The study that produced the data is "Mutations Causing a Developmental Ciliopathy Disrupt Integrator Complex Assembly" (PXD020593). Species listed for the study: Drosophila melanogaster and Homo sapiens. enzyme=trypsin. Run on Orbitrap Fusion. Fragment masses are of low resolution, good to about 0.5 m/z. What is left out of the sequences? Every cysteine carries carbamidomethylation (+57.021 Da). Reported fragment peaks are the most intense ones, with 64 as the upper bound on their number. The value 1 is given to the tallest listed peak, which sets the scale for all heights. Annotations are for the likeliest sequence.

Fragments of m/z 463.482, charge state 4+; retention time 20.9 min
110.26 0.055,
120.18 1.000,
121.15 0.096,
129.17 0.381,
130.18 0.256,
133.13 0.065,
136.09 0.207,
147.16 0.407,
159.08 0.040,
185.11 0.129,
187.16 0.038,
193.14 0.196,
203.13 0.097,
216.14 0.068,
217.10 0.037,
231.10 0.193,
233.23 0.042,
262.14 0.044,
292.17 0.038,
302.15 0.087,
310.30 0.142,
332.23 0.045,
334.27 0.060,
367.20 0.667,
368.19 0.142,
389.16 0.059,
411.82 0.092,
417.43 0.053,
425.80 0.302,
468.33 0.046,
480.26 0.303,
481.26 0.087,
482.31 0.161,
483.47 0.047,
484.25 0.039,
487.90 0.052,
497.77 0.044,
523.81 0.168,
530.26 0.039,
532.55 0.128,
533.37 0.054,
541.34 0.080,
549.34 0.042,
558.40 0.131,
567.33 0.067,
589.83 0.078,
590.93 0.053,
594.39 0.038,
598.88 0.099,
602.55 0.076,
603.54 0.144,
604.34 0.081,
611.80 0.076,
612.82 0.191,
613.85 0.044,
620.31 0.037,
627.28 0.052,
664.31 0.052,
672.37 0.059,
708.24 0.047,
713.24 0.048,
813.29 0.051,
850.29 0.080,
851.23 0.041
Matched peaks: y1+ 147.16, y2+ 310.30, y3+ 367.20, y4+ 480.26, b2+ 231.10, b3+ 302.15, b4+ 389.16, b8+ 850.29, b8++ 425.80, b9++ 482.31, b11++ 612.82, y1-H2O+ 129.17, y2-H2O+ 292.17, b10-H2O++ 523.81, a2+ 203.13, F immonium 120.18, Y immonium 136.09, y3+ isotope 368.19, y4+ isotope 481.26, b8+ isotope 851.23
Top candidate: DDASKPVHLTCFIGYK - 99%
PTMs: only the fixed ones
Formula: C83H127N21O25S
Explained intensity: 60%
Backbone bonds with an ion: 10 of 15
Neutral mass: 1849.899 Da